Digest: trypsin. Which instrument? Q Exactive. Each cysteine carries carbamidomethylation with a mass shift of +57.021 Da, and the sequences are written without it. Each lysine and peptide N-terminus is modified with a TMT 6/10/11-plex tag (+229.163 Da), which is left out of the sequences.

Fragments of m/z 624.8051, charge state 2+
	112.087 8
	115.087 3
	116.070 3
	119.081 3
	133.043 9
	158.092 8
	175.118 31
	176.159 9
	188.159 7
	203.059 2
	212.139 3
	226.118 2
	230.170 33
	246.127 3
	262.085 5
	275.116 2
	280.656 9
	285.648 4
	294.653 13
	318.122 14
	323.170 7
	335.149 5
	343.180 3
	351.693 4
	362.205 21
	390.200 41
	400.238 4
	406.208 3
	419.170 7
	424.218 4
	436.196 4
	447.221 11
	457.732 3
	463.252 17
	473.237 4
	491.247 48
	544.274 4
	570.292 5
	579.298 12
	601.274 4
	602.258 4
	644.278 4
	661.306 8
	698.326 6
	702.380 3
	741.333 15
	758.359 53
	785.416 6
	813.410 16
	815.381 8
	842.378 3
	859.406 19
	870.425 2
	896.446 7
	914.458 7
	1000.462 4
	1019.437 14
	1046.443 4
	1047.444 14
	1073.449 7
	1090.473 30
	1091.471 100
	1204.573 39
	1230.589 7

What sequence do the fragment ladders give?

The precursor has m/z 624.8051 and charge 2+, which gives a neutral mass of 1247.596 Da.

The y ladder begins at 19.018 (water plus a proton) and is read from the C-terminus:
y1 175.118: +156.100 = R
y2 335.149: +160.031 = C(+57.02)
y3 436.196: +101.047 = T
y5 661.306: +225.110 = a gap that fits P + Q (order open)
y6 758.359: +97.053 = P
y7 859.406: +101.047 = T
From: last y ion; to: whole peptide (MH+); difference: 389.20 = C(+57.02) with the terminal +229.16

The b series goes from the N-terminus, and its starting value is a proton (1.007):
b1 390.200: +389.193 = C(+57.02) with the terminal +229.16
b2 491.247: +101.047 = T
b ion 813.410: +322.163 = a stretch of undetermined residues
b ion 914.458: +101.048 = T
Going from the last b ion to the whole peptide (MH+ minus water): 316.13 = a gap that fits C(+57.02) + R (order open)

That gives CTP[gap 225.110]TCR; these steps do not settle the rest.

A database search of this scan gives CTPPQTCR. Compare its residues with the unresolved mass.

PQ weighs 225.111, for the gap of 225.110.
Total: 1247.595 Da calculated, 1247.596 Da from the precursor.

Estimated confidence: 0.99
Explained peaks: 758.359 = y6+, 491.247 = b2+, 390.200 = b1+, 230.170 = tag ion, 175.118 = y1+, 362.205 = a1+, 859.406 = y7+, 463.252 = a2+, 813.410 = b5+, 741.333 = y6-NH3+, 318.122 = y2-NH3+, 133.043 = immonium C(cam), 661.306 = y5+, 158.092 = y1-NH3+, 112.087 = immonium R-NH3, 419.170 = y3-NH3+, 914.458 = b6+, 323.170 = int PPQ, 896.446 = b6-H2O+, 785.416 = a5+, 262.085 = int TC, 570.292 = b3-H2O+, 335.149 = y2+, 473.237 = b2-H2O+, 436.196 = y3+, 644.278 = y5-NH3+, 424.218 = int TPPQ, 842.378 = y7-NH3+, 226.118 = int PQ